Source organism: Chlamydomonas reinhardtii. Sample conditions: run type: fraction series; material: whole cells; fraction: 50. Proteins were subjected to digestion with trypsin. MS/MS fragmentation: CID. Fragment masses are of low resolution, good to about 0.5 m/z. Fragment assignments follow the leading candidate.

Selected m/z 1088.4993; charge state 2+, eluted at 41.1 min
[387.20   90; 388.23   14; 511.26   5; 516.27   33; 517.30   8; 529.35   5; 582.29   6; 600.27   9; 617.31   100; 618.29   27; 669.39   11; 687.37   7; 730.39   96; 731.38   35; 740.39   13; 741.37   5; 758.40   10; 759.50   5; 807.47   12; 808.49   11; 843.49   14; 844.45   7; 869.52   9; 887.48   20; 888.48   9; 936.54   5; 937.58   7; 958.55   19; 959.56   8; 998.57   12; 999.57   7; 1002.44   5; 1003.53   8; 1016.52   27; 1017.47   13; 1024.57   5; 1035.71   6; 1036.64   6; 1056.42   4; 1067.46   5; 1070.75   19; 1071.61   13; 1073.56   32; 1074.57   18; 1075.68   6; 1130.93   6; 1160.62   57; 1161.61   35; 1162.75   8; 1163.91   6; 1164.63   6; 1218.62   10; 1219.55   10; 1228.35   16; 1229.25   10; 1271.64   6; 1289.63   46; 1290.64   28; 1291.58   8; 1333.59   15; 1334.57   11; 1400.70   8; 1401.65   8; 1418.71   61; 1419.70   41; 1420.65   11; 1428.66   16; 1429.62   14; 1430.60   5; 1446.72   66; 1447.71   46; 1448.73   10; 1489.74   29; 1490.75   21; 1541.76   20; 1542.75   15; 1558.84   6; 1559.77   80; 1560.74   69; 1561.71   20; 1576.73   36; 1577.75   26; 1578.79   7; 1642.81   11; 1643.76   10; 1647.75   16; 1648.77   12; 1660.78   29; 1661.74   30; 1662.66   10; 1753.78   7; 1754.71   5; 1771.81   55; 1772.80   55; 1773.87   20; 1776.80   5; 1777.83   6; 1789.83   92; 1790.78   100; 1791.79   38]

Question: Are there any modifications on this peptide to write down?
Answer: None to report.

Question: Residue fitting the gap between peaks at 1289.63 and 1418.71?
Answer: The distance between the peaks is 129.08, which fits the residue mass of glutamate (E), 129.04.

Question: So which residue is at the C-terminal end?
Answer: Arginine [R].

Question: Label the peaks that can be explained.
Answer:
- y3 +PDR, 387.20
- y4 +E, 516.27
- y5 +T, 617.31
- y6 +I, 730.39
- y7 +I, 843.49
- y8 +D, 958.55
- y9 +D, 1073.56
- y10 +S, 1160.62
- y11 +E, 1289.63
- y12 +E, 1418.71
- y13 +A, 1489.74
- y14 +S, 1576.73
- y15 +A, 1647.75
- y16 +E, 1776.80
- b6, 529.35
- b8 +AS, 687.37
- b9 +A, 758.40
- b10 +E, 887.48
- b11 +E, 1016.52
- b13 +SD, 1218.62
- b14 +D, 1333.59
- b15 +I, 1446.72
- b16 +I, 1559.77
- b17 +T, 1660.78
- b18 +E, 1789.83
- y9-NH3, 1056.42
- y11-H2O, 1271.64
- y12-H2O, 1400.70
- y14-H2O, 1558.84
- b6-H2O, 511.26
- b7-H2O, 582.29
- b8-H2O, 669.39
- b9-H2O, 740.39
- b10-H2O, 869.52
- b11-H2O, 998.57
- b15-H2O, 1428.66
- b16-H2O, 1541.76
- b17-H2O, 1642.81
- b18-H2O, 1771.81
- b7 or y5-NH3, 600.27
- y3+i, 388.23
- y4+i, 517.30
- y5+i, 618.29
- y6+i, 731.38
- b9+i, 759.50
- y7+i, 844.45
- b10+i, 888.48
- y8+i, 959.56
- b11-H2O+i, 999.57
- b11+i, 1017.47
- y9+i, 1074.57
- y10+i, 1161.61
- b13+i, 1219.55
- y11+i, 1290.64
- b14+i, 1334.57
- y12+i, 1419.70
- b15-H2O+i, 1429.62
- b15+i, 1447.71
- y13+i, 1490.75
- b16-H2O+i, 1542.75
- b16+i, 1560.74
- y14+i, 1577.75
- b17-H2O+i, 1643.76
- y15+i, 1648.77
- b17+i, 1661.74
- b18-H2O+i, 1772.80
- y16+i, 1777.83
- b18+i, 1790.78

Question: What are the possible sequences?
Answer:
1. SAVAAEASAEESDDIITEPDR (confidence 99%)

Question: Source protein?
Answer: Polyprotein of EF-Ts, chloroplastic (PETs, A8J637), residues 134 to 154; number of other genes with the same peptide: 2.